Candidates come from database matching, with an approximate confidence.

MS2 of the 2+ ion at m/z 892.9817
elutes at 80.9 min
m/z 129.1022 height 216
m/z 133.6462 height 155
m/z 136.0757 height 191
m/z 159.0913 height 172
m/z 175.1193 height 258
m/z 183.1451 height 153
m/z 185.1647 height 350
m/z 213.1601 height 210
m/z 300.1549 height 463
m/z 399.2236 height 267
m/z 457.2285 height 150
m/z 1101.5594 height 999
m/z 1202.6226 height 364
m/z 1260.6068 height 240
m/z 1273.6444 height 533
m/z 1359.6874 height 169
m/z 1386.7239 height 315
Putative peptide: ADLVLATPTQWDVLSR
Match confidence: fairly confident, 90%
Precursor error: +1.1 ppm | Cleavages seen: 6 of 15 | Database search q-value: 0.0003 | Source protein: RNA helicase (ASPBRDRAFT_42964, A0A1L9UIZ0) | Neutral mass: 1783.949 Da | Residues whose order the peaks leave open: A1-L3, P8-S15
Annotated peaks:
  175.1193 y1
  1101.5594 y9
  1202.6226 y10
  1273.6444 y11
  1386.7239 y12
  300.1549 b3
  399.2236 b4
  185.1647 internal LV-CO
  213.1601 internal LV
  159.0913 imm. W

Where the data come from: The sample derives from Aspergillus brasiliensis CBS 101740. The digesting enzyme was trypsin. The experiment used Q Exactive HF as its mass spectrometer.